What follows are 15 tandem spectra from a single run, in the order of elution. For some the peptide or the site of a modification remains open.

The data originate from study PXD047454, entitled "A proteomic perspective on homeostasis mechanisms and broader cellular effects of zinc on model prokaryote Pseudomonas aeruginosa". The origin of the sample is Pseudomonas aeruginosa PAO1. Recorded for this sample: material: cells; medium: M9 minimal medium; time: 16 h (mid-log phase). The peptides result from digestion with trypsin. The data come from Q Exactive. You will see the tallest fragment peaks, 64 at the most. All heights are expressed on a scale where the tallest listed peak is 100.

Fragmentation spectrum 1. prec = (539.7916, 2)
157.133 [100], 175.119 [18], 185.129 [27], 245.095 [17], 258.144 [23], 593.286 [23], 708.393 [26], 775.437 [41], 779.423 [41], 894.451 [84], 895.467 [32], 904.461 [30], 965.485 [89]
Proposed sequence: LADASIPIEK with a sodium ion in place of a proton (+21.982 Da) (unlocalised) [0.40]
Explained peaks:
mz,ion
157.133,a2
185.129,b2
708.393,y6
779.423,y7
894.451,y8
965.485,y9

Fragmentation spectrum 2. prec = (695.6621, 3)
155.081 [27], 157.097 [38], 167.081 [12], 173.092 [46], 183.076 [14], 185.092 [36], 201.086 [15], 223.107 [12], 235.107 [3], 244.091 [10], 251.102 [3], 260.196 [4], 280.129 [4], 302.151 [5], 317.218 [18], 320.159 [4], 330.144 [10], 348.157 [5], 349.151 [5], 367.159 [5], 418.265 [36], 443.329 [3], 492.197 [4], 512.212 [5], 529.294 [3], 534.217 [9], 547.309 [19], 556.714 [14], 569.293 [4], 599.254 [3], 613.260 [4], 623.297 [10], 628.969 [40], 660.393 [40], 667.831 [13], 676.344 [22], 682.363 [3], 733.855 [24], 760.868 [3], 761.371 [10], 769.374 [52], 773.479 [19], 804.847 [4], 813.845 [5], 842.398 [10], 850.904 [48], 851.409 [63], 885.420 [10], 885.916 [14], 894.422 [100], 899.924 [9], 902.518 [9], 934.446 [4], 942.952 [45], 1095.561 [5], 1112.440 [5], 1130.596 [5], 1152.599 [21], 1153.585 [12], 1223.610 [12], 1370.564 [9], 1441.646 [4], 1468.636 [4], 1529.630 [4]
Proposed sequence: EAPSYADQAGGNELLETGIK and a sodium ion in place of a proton (+21.982 Da), position not fixed by the fragments [0.90]
Protein: ATP synthase subunit beta (atpD, Q9HT20)
Explained peaks:
mz,ion
157.097,PS-CO internal
167.081,PS-H2O internal
173.092,a2
183.076,b2-H2O
185.092,PS internal
201.086,b2
223.107,SY-CO internal
235.107,YA internal
244.091,DQ internal
251.102,SY internal
260.196,y2
280.129,b3-H2O
317.218,y3
330.144,PSY-H2O internal
348.157,PSY internal
367.159,b4-H2O
418.265,y4
529.294,y5-H2O
534.217,PSYAD internal
547.309,y5
628.969,y18³⁺
660.393,y6
667.831,y13-NH3²⁺
676.344,y13²⁺
733.855,y14²⁺
760.868,y15-NH3²⁺
769.374,y15²⁺
773.479,y7
842.398,y16-NH3²⁺
850.904,y16²⁺
851.409,y16²⁺ isotope
885.420,y17-H2O²⁺
885.916,y17-NH3²⁺
894.422,y17²⁺
934.446,y18-NH3²⁺
942.952,y18²⁺
1095.561,y10
1223.610,y12

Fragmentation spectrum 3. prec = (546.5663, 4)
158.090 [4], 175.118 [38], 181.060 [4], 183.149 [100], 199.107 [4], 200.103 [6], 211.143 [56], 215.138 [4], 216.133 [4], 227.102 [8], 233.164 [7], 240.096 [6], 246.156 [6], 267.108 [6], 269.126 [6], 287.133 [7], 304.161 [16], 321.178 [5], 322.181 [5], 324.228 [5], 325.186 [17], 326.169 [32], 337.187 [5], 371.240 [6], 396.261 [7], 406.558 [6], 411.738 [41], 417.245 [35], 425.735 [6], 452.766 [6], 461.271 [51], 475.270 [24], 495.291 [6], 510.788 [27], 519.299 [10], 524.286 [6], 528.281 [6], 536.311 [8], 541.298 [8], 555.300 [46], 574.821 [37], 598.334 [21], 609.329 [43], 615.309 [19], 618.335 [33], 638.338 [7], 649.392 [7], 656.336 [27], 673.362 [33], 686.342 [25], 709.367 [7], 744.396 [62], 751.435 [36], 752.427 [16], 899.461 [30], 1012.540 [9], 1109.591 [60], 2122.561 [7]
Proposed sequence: SKPLDPLLPIPLNVATTHEK [0.90]
Theoretical neutral mass: 2182.2362 Da
Precursor mass error: -0.0 ppm
Protein: Outer membrane protein assembly factor BamC (PA1011, Q9I4W2)
Order taken from the database: S1-K2, P3-D5, P6-L7, L8-I10, N13-V14, T16-K20
Explained peaks:
mz,ion
199.107,b2-NH3
216.133,b2
324.228,PLL internal
325.186,PLN internal
326.169,PLD internal
495.291,PLNVA internal
541.298,b5
555.300,y10²⁺
615.309,y5
649.392,PLDPLL internal
686.342,y6
751.435,b7
899.461,y8
1012.540,y9
1109.591,y10

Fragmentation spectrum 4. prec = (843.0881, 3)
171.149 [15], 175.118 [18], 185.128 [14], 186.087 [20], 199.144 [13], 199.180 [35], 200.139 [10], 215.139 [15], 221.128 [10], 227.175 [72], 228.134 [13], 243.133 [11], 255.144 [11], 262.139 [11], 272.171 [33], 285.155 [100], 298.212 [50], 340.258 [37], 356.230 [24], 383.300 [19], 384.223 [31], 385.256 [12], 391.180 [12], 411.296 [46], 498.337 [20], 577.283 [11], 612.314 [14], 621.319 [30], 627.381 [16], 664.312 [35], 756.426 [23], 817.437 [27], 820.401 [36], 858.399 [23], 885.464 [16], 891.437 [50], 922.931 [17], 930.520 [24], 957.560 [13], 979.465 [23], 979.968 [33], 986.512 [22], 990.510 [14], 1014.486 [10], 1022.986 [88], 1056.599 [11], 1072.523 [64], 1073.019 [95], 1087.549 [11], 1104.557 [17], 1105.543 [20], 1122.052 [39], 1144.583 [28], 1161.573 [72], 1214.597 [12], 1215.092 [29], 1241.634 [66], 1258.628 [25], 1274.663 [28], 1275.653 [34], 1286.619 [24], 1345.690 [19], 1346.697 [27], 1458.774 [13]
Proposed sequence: VGQVVSLESTTYPGTTEEELLPR and a sodium ion in place of a proton (+21.982 Da), position not fixed by the fragments [0.90]
Protein: UDP-N-acetyl-D-glucosamine 6-dehydrogenase (wbpA, G3XD94)
Explained peaks:
mz,ion
171.149,VV-CO internal
175.118,y1
186.087,GQ internal
199.144,VV internal
199.180,LL-CO internal
200.139,QV-CO internal
215.139,EL-CO internal
227.175,LL internal
228.134,QV internal
243.133,EL internal
255.144,y2-NH3
272.171,y2
285.155,b3
356.230,a4
384.223,b4
385.256,y3
498.337,y4
612.314,y11-H2O²⁺
621.319,y11²⁺
627.381,y5
756.426,y6
885.464,y7
922.931,y16²⁺
979.465,y17²⁺
979.968,y17²⁺ isotope
986.512,y8
1022.986,y18²⁺
1072.523,y19²⁺
1073.019,y19²⁺ isotope
1087.549,y9
1105.543,b11-H2O
1122.052,y20²⁺
1144.583,y10
1214.597,y22²⁺
1215.092,y22²⁺ isotope
1241.634,y11
1258.628,a12
1286.619,b12

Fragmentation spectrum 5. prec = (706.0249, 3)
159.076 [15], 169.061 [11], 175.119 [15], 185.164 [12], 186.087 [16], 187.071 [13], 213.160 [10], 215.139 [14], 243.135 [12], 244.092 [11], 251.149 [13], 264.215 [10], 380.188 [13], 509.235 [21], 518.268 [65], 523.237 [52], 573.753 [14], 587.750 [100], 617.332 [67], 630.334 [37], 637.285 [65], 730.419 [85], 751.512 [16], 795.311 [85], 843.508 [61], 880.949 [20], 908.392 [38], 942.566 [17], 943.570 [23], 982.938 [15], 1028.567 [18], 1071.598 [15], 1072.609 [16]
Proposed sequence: DAGLDVSDIHEVILVGGQTR plus a sodium ion in place of a proton (+21.982 Da), site not determined [0.90]
Protein: Chaperone protein DnaK (dnaK, Q9HV43)
Explained peaks:
mz,ion
159.076,a2
169.061,b2-H2O
175.119,y1
185.164,VI-CO internal
186.087,GQ internal
187.071,b2
213.160,VI internal
244.092,b3
251.149,IH internal
518.268,y5
523.237,b10²⁺
587.750,b11²⁺
617.332,y6
637.285,b12²⁺
730.419,y7
795.311,b8
843.508,y8
908.392,b9
942.566,y9
1071.598,y10
1072.609,y10 isotope

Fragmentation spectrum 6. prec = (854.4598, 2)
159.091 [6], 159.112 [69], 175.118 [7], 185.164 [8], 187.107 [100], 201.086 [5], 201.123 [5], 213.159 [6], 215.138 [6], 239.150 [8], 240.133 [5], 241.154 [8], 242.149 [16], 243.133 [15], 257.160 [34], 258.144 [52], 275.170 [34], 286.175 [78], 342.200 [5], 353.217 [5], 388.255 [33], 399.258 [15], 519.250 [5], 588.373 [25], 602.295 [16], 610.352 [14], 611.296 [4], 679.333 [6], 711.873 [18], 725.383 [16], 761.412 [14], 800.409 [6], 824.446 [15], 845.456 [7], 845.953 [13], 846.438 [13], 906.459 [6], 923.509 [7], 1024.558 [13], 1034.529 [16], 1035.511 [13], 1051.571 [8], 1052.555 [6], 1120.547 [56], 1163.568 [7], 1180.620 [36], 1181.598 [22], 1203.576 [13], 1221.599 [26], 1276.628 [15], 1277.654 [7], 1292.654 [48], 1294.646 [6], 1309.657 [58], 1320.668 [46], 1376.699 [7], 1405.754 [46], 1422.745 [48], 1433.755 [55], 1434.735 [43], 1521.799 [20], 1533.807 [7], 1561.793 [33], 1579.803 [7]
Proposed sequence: SVVLEEQVVDTVLQK + a sodium ion in place of a proton (+21.982 Da) (site open) [0.90]
Protein: Trigger factor (tig, Q9I2U2)
Explained peaks:
mz,ion
159.112,a2
185.164,VL-CO internal
187.107,b2
201.123,TV internal
213.159,VL internal
215.138,LE-CO internal
242.149,LQ internal
243.133,LE internal
257.160,y2-H2O
258.144,y2-NH3
275.170,y2
286.175,b3
342.200,VLE internal
388.255,y3
399.258,b4
588.373,y5
711.873,y12²⁺
725.383,y6
761.412,y13²⁺
824.446,y7
845.456,precursor-H2O²⁺
845.953,precursor-NH3²⁺
923.509,y8
1034.529,y9-NH3
1051.571,y9
1120.547,b10
1180.620,y10
1203.576,b11-H2O
1221.599,b11
1292.654,y11-NH3
1309.657,y11
1320.668,b12
1405.754,a13
1422.745,y12
1433.755,b13
1521.799,y13
1533.807,a14
1561.793,b14

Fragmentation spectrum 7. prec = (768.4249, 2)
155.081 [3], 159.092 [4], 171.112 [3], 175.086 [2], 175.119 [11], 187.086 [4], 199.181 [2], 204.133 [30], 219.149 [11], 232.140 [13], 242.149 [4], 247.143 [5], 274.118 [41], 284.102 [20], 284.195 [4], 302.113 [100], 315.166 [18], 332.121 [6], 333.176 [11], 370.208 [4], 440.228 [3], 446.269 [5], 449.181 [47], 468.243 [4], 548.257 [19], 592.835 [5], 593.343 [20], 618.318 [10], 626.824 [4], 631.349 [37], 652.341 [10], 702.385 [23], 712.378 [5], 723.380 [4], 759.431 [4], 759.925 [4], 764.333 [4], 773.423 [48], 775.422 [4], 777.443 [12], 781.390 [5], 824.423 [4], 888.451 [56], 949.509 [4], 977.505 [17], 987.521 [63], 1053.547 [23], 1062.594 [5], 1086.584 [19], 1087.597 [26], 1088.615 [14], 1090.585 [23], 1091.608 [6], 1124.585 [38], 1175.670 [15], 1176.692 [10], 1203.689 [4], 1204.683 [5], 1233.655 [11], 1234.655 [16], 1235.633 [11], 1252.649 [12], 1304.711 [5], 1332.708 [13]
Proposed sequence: LGIQAFEPVLIEGK with a sodium ion in place of a proton (+21.982 Da) (unlocalised) [0.90]
Protein: DNA-directed RNA polymerase subunit beta' (rpoC, Q9HWC9)
Explained peaks:
mz,ion
171.112,b2
204.133,y2
284.195,b3
315.166,y3-H2O
333.176,y3
370.208,GIQA internal
618.318,y11-NH3²⁺
626.824,y11²⁺
759.431,precursor-H2O²⁺
781.390,b7
949.509,a9
977.505,b9
1053.547,y9
1062.594,a10
1090.585,b10
1124.585,y10
1175.670,a11
1203.689,b11
1204.683,b11 isotope
1234.655,y11-H2O
1235.633,y11-NH3
1252.649,y11
1304.711,a12
1332.708,b12

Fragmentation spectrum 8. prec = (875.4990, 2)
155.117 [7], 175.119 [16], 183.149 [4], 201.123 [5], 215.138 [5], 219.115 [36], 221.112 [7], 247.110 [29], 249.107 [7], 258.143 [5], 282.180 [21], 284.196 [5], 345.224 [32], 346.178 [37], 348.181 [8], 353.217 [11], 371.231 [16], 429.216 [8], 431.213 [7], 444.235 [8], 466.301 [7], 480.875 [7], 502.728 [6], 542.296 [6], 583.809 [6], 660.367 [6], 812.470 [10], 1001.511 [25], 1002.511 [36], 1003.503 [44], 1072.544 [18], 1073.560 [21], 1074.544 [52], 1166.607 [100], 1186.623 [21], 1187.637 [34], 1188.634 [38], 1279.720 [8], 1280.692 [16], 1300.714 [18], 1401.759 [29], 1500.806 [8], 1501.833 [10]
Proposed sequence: VSLGLLPEQPDLAALGR at M+1 [0.70]
Explained peaks:
mz,ion
175.119,y1
258.143,SLG internal
282.180,b3-H2O
284.196,LGL internal
345.224,y3
371.231,SLGL internal
583.809,y11²⁺
812.470,y8
1166.607,y11
1279.720,y12
1500.806,b15-NH3

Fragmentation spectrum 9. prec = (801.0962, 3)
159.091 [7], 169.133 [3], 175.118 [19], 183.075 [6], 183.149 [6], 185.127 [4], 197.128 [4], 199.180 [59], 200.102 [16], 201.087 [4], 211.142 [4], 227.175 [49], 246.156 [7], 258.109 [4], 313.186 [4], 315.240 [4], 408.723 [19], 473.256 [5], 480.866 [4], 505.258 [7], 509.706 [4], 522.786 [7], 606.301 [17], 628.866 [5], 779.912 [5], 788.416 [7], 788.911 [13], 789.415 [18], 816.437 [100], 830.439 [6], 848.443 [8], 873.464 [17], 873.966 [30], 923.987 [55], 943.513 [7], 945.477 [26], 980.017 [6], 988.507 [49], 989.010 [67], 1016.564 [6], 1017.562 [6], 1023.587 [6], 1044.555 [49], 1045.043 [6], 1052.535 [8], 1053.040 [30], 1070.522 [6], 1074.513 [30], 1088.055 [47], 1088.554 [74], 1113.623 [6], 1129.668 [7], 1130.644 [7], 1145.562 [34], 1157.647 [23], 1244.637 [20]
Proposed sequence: unassigned

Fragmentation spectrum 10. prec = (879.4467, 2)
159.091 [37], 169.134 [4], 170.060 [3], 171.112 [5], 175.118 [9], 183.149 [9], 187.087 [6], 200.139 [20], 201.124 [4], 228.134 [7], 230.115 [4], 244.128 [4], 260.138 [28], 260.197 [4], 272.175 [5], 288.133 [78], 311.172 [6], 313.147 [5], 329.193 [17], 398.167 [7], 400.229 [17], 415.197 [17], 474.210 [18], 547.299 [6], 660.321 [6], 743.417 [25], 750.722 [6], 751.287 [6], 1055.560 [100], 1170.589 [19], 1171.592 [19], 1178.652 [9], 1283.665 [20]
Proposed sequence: TWWLDPTNPVFAPGR at M+1 [0.99]
Theoretical neutral mass: 1755.8733 Da
Protein: Cysteine protease (PA2044, Q9I271)
Order taken from the database: T1-W2, P6-N8, P9-V10, P13-G14
Explained peaks:
mz,ion
159.091,W immonium
175.118,y1
260.138,a2
288.133,b2
311.172,NPV internal
313.147,PTN internal
329.193,y3
400.229,y4
415.197,WLD internal
474.210,b3
547.299,y5
743.417,y7
1055.560,y10
1170.589,y11
1171.592,y11 isotope
1283.665,y12

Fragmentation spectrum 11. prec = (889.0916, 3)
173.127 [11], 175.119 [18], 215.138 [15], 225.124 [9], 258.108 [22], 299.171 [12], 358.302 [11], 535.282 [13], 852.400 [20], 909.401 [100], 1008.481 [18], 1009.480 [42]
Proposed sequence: EIEQMIANIQEGTGAAVGAMDSSSVR at M+1 [0.60]
Explained peaks:
mz,ion
175.119,y1
215.138,a2
225.124,b2-H2O
258.108,EQ internal
299.171,IAN internal
535.282,y5
852.400,y8
909.401,y9
1008.481,y10
1009.480,y10 isotope

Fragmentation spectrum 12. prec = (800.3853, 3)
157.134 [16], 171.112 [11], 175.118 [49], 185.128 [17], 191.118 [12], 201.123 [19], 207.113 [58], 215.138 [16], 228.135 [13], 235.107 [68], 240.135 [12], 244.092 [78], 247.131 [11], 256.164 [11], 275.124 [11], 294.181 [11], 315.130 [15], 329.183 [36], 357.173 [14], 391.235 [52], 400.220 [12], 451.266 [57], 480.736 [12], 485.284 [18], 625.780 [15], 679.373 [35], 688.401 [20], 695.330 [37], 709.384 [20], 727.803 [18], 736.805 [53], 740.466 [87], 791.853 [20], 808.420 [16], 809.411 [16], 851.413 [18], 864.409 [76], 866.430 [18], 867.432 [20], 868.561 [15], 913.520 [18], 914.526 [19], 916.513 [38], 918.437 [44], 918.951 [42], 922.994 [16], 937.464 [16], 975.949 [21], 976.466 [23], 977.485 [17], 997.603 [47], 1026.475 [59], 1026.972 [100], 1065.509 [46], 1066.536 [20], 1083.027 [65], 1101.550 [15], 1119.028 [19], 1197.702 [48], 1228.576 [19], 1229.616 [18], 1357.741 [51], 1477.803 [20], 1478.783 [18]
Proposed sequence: YAITDNLSASLYGAELEDIYR with a sodium ion in place of a proton (+21.982 Da); the site is not settled [0.90]
Protein: Porin D (oprD, P32722)
Explained peaks:
mz,ion
175.118,y1
207.113,a2
235.107,b2
451.266,y3
695.330,y5
808.420,y6
937.464,y7
975.949,y17²⁺
1026.475,y18²⁺
1026.972,y18²⁺ isotope
1065.509,y9
1083.027,y19²⁺
1228.576,y10

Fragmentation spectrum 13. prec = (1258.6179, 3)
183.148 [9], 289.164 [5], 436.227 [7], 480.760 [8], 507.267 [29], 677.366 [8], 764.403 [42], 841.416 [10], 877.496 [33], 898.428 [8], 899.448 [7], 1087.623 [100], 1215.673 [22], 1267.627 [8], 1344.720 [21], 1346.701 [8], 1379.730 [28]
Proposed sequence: VLHSFQEGPGTLITIDDEEESMEQPIISGIAFNR at M+1 [0.90]
Theoretical neutral mass: 3771.8302 Da
Protein: Aspartokinase (lysC, O69077)
Order taken from the database: V1-E7, P9-I13, T14-M22, P25-I26, G29-I30, N33-R34
Explained peaks:
mz,ion
289.164,y2
436.227,y3
507.267,y4
677.366,y6
764.403,y7
841.416,b7
877.496,y8
898.428,b8
1087.623,y10
1215.673,y11
1344.720,y12
1379.730,b13

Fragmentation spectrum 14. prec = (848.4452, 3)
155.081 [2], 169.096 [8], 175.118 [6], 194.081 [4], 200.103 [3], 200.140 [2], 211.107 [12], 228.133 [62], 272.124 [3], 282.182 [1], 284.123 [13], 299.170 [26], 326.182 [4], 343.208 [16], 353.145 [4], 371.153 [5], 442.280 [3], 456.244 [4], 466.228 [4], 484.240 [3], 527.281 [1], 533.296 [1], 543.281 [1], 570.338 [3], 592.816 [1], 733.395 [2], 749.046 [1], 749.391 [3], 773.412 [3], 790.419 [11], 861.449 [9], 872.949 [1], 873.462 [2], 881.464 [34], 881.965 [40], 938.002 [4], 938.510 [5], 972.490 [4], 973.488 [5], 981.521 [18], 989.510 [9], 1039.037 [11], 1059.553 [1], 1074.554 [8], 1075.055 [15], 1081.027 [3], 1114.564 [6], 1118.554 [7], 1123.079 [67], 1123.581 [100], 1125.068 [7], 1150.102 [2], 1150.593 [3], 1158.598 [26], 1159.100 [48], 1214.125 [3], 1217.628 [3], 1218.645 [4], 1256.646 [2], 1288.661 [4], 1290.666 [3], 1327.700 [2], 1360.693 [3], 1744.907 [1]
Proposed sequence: unassigned

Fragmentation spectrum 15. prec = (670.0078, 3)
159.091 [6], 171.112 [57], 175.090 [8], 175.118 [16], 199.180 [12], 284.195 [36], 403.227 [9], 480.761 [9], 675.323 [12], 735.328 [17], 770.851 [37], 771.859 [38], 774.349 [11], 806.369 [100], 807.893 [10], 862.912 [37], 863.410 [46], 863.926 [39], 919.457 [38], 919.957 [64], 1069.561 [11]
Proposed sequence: AVLLAAMEEAIQAAEQTAR and a sodium ion in place of a proton (+21.982 Da), position not fixed by the fragments [0.40]
Explained peaks:
mz,ion
171.112,b2
175.118,y1
284.195,b3
735.328,y13²⁺
770.851,y14²⁺
806.369,y15²⁺
862.912,y16²⁺
863.410,y16²⁺ isotope
919.457,y17²⁺
919.957,y17²⁺ isotope